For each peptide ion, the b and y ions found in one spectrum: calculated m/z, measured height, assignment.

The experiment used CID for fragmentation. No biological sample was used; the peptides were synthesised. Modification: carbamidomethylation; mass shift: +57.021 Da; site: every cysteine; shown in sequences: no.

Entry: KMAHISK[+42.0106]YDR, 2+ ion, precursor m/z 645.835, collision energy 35
260.1427 0.02 <b2+>
290.1459 0.03 <y2+>
331.1798 0.08 <b3+>
453.2092 0.15 <y3+>
468.2387 0.20 <b4+>
480.7485 0.36 <y7++>
501.2655 0.02 <b8++>
516.2671 0.28 <y8++>
558.7789 0.03 <b9++>
581.3228 0.36 <b5+>
581.7873 0.89 <y9++>
623.3148 0.18 <y4+>
668.3549 0.03 <b6+>
710.3468 1.00 <y5+>
823.4308 0.61 <y6+>
838.4604 0.05 <b7+>
960.4897 0.42 <y7+>
1001.5237 0.03 <b8+>
1031.5269 0.42 <y8+>
1116.5507 0.32 <b9+>
1162.5674 0.19 <y9+>

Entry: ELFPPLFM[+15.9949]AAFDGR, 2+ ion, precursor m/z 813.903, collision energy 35
390.2024 0.01 <b3+>
494.2358 0.01 <y4+>
619.3054 1.00 <y11++>
636.3100 0.01 <y6+>
692.8395 0.15 <y12++>
697.3920 0.01 <b6+>
783.3454 0.02 <y7+>
930.4138 0.05 <y8+>
1140.5507 0.03 <y10+>
1237.6034 0.13 <y11+>

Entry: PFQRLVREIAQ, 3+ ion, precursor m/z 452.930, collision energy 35
147.0764 0.08 <y1+>
218.1135 0.04 <y2+>
245.1284 0.03 <b2+>
265.1477 0.02 <b4++>
321.6897 0.01 <b5++>
358.2085 0.01 <y6++>
371.2239 0.03 <b6++>
492.8011 0.02 <y8++>
513.7958 0.08 <b8++>
556.8304 0.30 <y9++>
570.3378 0.23 <b9++>
605.8564 1.00 <b10++>
616.3413 0.03 <y5+>
630.3646 0.27 <y10++>
741.4406 0.01 <b6+>

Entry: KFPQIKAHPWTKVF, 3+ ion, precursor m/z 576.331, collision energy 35
166.0863 0.05 <y1+>
265.1547 0.03 <y2+>
276.1707 0.06 <b2+>
371.7342 0.02 <b6++>
373.2234 0.03 <b3+>
389.2183 0.20 <y6++>
393.2496 0.02 <y3+>
457.7478 0.01 <y7++>
475.7822 0.24 <b8++>
493.2664 0.60 <y8++>
494.2973 0.51 <y4+>
524.3085 0.01 <b9++>
613.8558 0.03 <y10++>
614.3661 0.04 <b5+>
617.3482 0.44 <b10++>
667.8720 0.04 <b11++>
677.8851 0.02 <y11++>
680.3766 0.02 <y5+>
726.4115 1.00 <y12++>
731.9195 0.09 <b12++>
742.4610 0.01 <b6+>
777.4294 0.08 <y6+>
781.4537 0.15 <b13++>
799.9457 0.37 <y13++>
914.4883 0.02 <y7+>
950.5571 0.06 <b8+>
985.5254 0.02 <y8+>

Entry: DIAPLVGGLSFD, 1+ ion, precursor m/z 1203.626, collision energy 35
510.2922 0.03 <b5+>
538.2507 0.02 <y5+>
595.2722 0.04 <y6+>
609.3607 0.16 <b6+>
666.3821 0.03 <b7+>
694.3406 0.10 <y7+>
723.4036 0.10 <b8+>
836.4876 0.40 <b9+>
904.4775 1.00 <y9+>
923.5197 0.34 <b10+>
975.5146 0.34 <y10+>
1070.5880 0.52 <b11+>
1088.5986 0.04 <y11+>

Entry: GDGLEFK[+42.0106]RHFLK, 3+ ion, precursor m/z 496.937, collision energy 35
173.0557 0.05 <b2+>
230.0771 0.02 <b3+>
343.1612 0.02 <b4+>
350.7163 0.01 <y5++>
435.7690 0.03 <y6++>
472.2038 0.03 <b5+>
509.3033 0.12 <y7++>
573.8246 0.37 <y8++>
615.3067 0.02 <b10++>
630.3666 0.09 <y9++>
658.8773 1.00 <y10++>
671.8488 0.06 <b11++>

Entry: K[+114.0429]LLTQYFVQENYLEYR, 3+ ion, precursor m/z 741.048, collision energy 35
234.1161 0.06 <y3++>
285.6841 0.03 <b4++>
290.6581 0.01 <y4++>
338.1823 0.85 <y2+>
356.2292 0.15 <b2+>
372.1898 0.08 <y5++>
429.2112 0.07 <y6++>
431.2451 0.04 <b6++>
467.2249 0.97 <y3+>
469.3133 0.28 <b3+>
493.7325 0.12 <y7++>
504.7793 0.43 <b7++>
554.3135 0.77 <b8++>
557.7618 0.47 <y8++>
570.3610 0.16 <b4+>
580.3090 1.00 <y4+>
607.2960 0.56 <y9++>
618.3428 0.69 <b9++>
680.8303 0.28 <y10++>
682.8641 0.57 <b10++>
698.4196 0.46 <b5+>
743.3723 0.01 <y5+>
762.3619 0.19 <y11++>
821.4172 0.91 <b12++>
826.3912 0.16 <y12++>
857.4152 0.97 <y6+>
861.4828 0.54 <b6+>
876.9150 0.25 <y13++>
877.9592 0.52 <b13++>
933.4570 0.28 <y14++>
942.4805 0.98 <b14++>
986.4578 0.91 <y7+>
989.9991 0.07 <y15++>
1008.5513 0.59 <b7+>
1024.0122 0.37 <b15++>
1107.6198 0.60 <b8+>
1114.5164 0.71 <y8+>
1213.5848 0.21 <y9+>
1235.6783 0.09 <b9+>
1360.6532 0.02 <y10+>
1364.7208 0.03 <b10+>

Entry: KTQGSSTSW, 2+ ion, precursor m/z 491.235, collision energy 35
205.0972 0.48 <y1+>
230.1499 0.04 <b2+>
292.1292 0.30 <y2+>
358.2085 0.14 <b3+>
389.1905 0.02 <b8++>
393.1768 0.05 <y3+>
415.2299 0.04 <b4+>
480.2089 0.20 <y4+>
502.2620 0.20 <b5+>
567.2409 0.04 <y5+>
589.2940 0.07 <b6+>
624.2624 0.17 <y6+>
690.3417 0.31 <b7+>
752.3210 0.09 <y7+>
777.3737 1.00 <b8+>

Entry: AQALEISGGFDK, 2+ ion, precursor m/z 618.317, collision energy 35
200.1030 0.20 <b2+>
262.1397 0.06 <y2+>
271.1401 0.26 <b3+>
384.2242 0.14 <b4+>
409.2082 0.07 <y3+>
426.7085 0.02 <y8++>
466.2296 0.09 <y4+>
483.2505 0.02 <y9++>
513.2667 0.24 <b5+>
518.7691 0.04 <y10++>
523.2511 0.37 <y5+>
582.7984 0.09 <y11++>
610.2831 0.82 <y6+>
626.3508 0.07 <b6+>
713.3828 0.20 <b7+>
723.3672 0.55 <y7+>
770.4043 0.04 <b8+>
827.4258 0.07 <b9+>
852.4098 0.76 <y8+>
965.4938 0.50 <y9+>
974.4942 0.10 <b10+>
1036.5310 1.00 <y10+>
1089.5211 0.08 <b11+>